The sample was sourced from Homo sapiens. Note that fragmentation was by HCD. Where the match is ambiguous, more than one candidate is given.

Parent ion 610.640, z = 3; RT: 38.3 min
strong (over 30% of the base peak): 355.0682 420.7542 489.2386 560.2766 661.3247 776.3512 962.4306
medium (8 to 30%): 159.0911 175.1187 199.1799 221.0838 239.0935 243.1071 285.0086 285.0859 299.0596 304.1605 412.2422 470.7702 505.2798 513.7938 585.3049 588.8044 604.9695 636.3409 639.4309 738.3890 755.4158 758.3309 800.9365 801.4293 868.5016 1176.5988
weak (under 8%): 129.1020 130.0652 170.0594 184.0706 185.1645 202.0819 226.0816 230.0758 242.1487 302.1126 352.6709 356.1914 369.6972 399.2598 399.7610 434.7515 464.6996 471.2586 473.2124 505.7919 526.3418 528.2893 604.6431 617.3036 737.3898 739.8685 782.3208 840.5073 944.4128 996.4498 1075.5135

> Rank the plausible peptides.
(ac)-DGTIGLRLWDTAGQER
Probability correct: 98%

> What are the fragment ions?
661.3247 (y6), 776.3512 (y7), 489.2386 (y4), 560.2766 (y5), 962.4306 (y8), 159.0911 (imm W), 175.1187 (y1), 604.9695 (precursor-NH3^3), 304.1605 (y2), 585.3049 (b10^2), 944.4128 (y8-H2O), 434.7515 (b8^2), 737.3898 (b7-H2O), 1075.5135 (y9), 604.6431 (precursor-H2O^3), 302.1126 (int(WD))

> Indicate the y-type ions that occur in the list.
y1, y2, y4, y5, y6, y7, y8 and y9.

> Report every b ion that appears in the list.
b8 and b10.

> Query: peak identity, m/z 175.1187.
At m/z 175.1187 the ion is y1, which denotes the last residue (R), charge 1+.